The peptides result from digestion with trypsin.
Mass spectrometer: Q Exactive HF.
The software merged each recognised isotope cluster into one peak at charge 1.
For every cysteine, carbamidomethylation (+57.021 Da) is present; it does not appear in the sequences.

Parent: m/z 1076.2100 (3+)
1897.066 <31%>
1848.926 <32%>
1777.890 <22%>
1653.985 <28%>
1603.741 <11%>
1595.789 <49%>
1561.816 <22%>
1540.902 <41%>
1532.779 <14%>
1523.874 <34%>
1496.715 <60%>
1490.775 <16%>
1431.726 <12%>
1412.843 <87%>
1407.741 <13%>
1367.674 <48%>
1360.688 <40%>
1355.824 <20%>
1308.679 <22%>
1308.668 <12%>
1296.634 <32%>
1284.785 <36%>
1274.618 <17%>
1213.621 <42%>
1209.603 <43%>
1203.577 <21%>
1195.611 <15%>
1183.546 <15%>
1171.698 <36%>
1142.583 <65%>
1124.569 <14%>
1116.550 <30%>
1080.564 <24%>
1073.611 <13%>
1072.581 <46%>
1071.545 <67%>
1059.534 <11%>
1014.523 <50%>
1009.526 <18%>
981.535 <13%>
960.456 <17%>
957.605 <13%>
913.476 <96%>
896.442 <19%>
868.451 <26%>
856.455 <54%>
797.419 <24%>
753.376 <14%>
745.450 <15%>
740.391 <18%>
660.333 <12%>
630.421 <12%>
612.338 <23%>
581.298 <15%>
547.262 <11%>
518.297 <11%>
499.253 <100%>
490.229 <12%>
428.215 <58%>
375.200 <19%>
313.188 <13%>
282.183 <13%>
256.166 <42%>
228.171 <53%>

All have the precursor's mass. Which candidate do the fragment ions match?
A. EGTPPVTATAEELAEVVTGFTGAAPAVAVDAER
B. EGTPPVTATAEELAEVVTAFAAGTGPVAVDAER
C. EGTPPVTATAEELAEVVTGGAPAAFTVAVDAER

B, sequence EGTPPVTATAEELAEVVTAFAAGTGPVAVDAER.

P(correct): 98%
Fragment assignments: 375.200 y3 | 490.229 y4 | 499.253 y10-NH3++ | 581.298 b6 | 660.333 y6 | 753.376 b8 | 856.455 y8 | 896.442 y9-NH3 | 913.476 y9 | 1014.523 y10 | 1071.545 y11 | 1124.569 y12-H2O | 1142.583 y12 | 1183.546 b12 | 1195.611 y13-H2O | 1213.621 y13 | 1296.634 b13 | 1360.688 y14 | 1367.674 b14 | 1431.726 y15 | 1496.715 b15 | 1532.779 y16 | 1595.789 b16 | 1777.890 b18-H2O | 1848.926 b19-H2O